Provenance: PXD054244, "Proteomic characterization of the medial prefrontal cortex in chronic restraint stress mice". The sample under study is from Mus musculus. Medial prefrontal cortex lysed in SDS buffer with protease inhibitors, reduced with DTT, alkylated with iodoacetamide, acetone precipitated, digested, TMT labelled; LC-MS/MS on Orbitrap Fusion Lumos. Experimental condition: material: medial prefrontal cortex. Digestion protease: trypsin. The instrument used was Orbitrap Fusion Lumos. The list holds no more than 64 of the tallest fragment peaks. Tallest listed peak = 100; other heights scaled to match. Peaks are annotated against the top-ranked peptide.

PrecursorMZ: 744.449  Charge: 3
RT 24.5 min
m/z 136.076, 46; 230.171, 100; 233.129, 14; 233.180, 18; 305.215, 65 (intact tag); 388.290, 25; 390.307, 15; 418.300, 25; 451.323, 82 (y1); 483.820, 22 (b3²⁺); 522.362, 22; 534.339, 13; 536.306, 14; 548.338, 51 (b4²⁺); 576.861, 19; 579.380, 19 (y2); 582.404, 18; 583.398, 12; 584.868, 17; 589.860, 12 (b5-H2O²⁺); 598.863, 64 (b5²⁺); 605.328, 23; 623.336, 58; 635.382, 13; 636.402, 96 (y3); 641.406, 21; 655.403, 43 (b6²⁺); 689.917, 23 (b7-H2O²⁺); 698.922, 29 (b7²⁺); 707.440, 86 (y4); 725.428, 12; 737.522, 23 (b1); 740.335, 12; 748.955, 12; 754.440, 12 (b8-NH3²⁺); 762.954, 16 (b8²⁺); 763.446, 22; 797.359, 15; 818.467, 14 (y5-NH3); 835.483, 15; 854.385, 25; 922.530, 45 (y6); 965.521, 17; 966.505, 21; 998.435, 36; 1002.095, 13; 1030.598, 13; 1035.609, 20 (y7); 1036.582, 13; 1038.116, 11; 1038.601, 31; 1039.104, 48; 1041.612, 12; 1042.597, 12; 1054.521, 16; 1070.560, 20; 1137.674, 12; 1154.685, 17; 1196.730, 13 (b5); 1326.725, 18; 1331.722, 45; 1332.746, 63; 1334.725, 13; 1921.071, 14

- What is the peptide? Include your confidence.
  [TMTpro]-K[TMTpro]TQETLSQAGQK[TMTpro], confident, 99%

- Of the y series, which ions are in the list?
  y1, y2, y3, y4, y6 and y7.

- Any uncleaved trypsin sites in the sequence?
  1, located after K1.